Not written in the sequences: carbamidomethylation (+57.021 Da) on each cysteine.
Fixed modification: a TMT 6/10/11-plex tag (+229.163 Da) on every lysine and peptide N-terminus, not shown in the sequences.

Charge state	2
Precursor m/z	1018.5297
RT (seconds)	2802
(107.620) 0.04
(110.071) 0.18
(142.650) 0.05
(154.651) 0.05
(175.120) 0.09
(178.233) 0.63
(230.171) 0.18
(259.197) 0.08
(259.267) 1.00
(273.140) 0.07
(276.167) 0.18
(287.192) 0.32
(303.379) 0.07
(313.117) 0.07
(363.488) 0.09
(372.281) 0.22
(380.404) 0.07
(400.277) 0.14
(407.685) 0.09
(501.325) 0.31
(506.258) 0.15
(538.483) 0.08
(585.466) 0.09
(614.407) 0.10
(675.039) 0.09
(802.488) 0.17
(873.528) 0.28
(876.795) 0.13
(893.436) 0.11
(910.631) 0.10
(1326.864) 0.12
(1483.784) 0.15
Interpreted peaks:
y1 +R 175.120
y2 +T 276.167
y4 +TE 506.258
b1 +G 287.192
b2 +I 400.277
b3 +T 501.325
b4 +I 614.407
b6 +ST 802.488
b7 +A 873.528
a1 259.197
a2 372.281
H immonium 110.071
whole tag 230.171
Top hit: GITISTAHVEYETETR
Posterior probability: 0.99
PTMs: only the fixed ones
Precursor mass error: +1.2 ppm
Explained intensity: 44%
Backbone bonds with an ion: 9 of 15
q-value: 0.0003
Source protein: Elongation factor Tu (tuf, P33166)
Organism: Bacillus subtilis
Precursor neutral mass: 2035.045 Da

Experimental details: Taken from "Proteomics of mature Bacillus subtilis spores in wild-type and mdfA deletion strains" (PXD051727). Biological source: Bacillus subtilis PY79. The sample: strain: PY79; material: mature spores; extract: high pH reversed-phase peptide fraction; fraction: 4. Protease: trypsin. Run on Orbitrap Fusion.